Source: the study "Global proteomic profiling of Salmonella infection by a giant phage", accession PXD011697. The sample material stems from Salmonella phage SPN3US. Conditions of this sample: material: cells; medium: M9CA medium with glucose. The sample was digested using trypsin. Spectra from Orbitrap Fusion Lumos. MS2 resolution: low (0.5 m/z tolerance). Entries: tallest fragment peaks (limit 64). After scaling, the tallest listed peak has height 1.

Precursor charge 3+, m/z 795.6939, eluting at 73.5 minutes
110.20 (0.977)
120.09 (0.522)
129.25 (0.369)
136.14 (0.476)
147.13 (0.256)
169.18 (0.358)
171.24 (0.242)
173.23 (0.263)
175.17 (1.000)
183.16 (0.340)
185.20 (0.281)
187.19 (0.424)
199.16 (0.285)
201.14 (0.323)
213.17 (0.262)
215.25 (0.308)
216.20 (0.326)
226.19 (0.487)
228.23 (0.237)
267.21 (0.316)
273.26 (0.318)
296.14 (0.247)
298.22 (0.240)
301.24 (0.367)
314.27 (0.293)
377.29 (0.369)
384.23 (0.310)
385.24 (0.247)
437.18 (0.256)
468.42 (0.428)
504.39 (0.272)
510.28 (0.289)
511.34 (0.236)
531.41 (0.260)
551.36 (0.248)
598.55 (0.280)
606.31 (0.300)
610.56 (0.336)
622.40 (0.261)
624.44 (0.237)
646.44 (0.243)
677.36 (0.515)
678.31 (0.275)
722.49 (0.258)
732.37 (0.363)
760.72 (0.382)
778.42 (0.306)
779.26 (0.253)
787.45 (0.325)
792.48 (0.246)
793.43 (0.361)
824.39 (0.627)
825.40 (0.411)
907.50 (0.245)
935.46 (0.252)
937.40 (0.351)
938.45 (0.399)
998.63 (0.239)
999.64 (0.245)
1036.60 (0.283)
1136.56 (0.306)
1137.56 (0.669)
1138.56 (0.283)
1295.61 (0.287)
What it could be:
1) HYDEM(+15.99)KDVTIAELFANDSDR - 99%
Chemical formula: C101H153N27O38S
Intensity explained: 37%
Residues the ladder does not order: H1-Y2, D3-D7, V8-I10, A11-E12, N16-D17, S18-D19
What each peak is: immonium H (110.20), immonium F (120.09), immonium Y (136.14), y1 (175.17), a2 or b4(2+) (273.26), b2 (301.24), y3 (377.29), b7(2+) (468.42), y5 (606.31), y6 (677.36), y6+i (678.31), y7 (824.39), y7+i (825.40), b7 (935.46), y8 (937.40), y10 (1137.56), y10+i (1138.56)